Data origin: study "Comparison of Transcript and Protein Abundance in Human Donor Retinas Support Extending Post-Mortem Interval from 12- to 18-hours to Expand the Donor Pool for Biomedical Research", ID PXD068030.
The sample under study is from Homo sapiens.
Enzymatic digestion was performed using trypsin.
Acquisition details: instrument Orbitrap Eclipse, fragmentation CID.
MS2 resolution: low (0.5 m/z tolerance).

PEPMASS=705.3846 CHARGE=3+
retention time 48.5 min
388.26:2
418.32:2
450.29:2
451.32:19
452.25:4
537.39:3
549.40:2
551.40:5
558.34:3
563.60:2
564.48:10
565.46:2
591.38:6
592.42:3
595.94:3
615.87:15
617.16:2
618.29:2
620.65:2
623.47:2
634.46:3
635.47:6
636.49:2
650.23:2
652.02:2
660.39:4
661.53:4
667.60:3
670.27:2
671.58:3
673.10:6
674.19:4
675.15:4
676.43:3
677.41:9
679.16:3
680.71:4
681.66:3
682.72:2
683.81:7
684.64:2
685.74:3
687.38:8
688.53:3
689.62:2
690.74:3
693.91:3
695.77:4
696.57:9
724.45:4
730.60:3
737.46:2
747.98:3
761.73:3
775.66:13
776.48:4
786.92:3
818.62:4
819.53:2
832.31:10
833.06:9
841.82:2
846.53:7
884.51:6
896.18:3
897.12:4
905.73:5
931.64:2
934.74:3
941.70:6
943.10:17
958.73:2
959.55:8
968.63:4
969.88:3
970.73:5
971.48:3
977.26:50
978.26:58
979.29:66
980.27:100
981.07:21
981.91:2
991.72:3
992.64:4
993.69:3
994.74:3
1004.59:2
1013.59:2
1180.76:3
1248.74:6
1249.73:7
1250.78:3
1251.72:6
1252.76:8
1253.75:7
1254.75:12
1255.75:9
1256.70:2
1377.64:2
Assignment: (tmtpro)-K(tmtpro)GC(cam)FEC(cam)C(cam)IK(tmtpro)
Confidence: 90%
PTMs: a TMTpro tag on the N-terminus, a TMTpro tag on K1, carbamidomethylation on C3, carbamidomethylation on C6, carbamidomethylation on C7 and a TMTpro tag on K9
Elemental formula: C73[13C]21H155N17[15N]6O24S3
Precursor error: +0.7 ppm
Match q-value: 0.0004
Order not fixed by the main ion series: G2-F4
What each peak is:
y(1) 451.32
y(1) isotope 452.25
y(2) 564.48
y(2) isotope 565.46
b(5)^2+ 615.87
y(3) 724.45
b(1) 737.46
b(7)^2+ 775.66
b(8)^2+ 832.31
y(4) 884.51
y(5) 1013.59
y(8) 1377.64